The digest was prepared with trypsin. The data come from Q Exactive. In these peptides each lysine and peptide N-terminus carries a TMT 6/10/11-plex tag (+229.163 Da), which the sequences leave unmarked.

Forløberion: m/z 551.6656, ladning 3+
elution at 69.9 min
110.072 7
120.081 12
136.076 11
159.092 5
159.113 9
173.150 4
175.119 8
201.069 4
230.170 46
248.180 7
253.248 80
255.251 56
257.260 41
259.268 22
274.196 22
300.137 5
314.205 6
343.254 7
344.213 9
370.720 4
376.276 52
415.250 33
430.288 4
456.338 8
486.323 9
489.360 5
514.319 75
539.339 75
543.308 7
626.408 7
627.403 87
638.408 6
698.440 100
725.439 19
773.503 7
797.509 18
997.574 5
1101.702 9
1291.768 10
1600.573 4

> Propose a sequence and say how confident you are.
NAVLAVMSVYK (0.99)

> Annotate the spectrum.
376.28 -> y1; 539.34 -> y2; 638.41 -> y3; 725.44 -> y4; 344.21 -> b1; 415.25 -> b2; 514.32 -> b3; 627.40 -> b4; 698.44 -> b5; 797.51 -> b6; 1291.77 -> y10-H2O; 997.57 -> b8-H2O; 486.32 -> a3; 136.08 -> imm. Y; 230.17 -> cleaved tag

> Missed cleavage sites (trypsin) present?
No, none.

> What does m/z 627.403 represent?
m/z 627.403 is identified as b4, representing the first 4 residues (NAVL), charge 1+.

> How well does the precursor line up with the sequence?
The m/z should be 551.6652 in theory, so the error is +0.8 ppm.

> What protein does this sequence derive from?
Coatomer subunit beta (KIW84_076892, A0A9D4VXQ5, Pisum sativum), residues 150 to 160.